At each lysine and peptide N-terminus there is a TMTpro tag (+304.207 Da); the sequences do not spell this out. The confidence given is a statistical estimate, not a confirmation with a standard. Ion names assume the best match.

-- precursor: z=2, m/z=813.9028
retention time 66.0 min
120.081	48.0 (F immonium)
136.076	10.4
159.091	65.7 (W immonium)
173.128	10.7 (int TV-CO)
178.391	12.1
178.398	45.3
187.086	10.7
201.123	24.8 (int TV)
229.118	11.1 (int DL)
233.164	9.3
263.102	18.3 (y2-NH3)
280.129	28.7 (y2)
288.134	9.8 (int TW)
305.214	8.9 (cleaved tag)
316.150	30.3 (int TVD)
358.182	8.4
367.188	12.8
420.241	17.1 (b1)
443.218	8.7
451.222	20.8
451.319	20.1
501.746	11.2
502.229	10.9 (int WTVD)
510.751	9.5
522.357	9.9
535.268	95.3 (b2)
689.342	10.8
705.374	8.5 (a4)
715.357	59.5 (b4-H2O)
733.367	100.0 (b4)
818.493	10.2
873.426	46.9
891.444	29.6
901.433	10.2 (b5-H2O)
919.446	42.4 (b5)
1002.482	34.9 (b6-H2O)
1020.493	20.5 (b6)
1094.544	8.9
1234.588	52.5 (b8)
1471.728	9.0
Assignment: DDPTWTVDLFN
Probability correct: 99%
Modified residues: only the fixed ones
Elemental formula: C68[13C]7H108N14[15N]2O24
Calculated monoisotopic mass: 1625.7898 Da
Bond coverage: 7 of 10
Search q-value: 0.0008
Protein match: 1,3-beta-glucanosyltransferase GAS1 (GAS1, P22146)
Location: 128-138
Taxon: Saccharomyces cerevisiae
Measured neutral mass: 1625.791 Da
Residues whose order the peaks leave open: P3-T4, V7-D8, F10-N11

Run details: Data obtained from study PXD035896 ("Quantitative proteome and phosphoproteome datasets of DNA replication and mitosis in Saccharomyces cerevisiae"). The specimen is from Saccharomyces cerevisiae. The study profiles proteome and phosphoproteome changes during S-phase progression and mitotic arrest in budding yeast. Triplicate cultures were synchronized in G1 with alpha factor and released into fresh medium (harvested at 30 and 40 min, early and late S-phase) or into nocodazole (harvested at 90 min, mitotic arrest). Samples were multiplexed with TMT isobaric tags. The sample: strain: W303; material: cells; genotype: wild type; medium: YEPD (yeast extract, peptone, glucose); method: TMT isobaric labelling. Digest: trypsin. How were the ions fragmented? By HCD.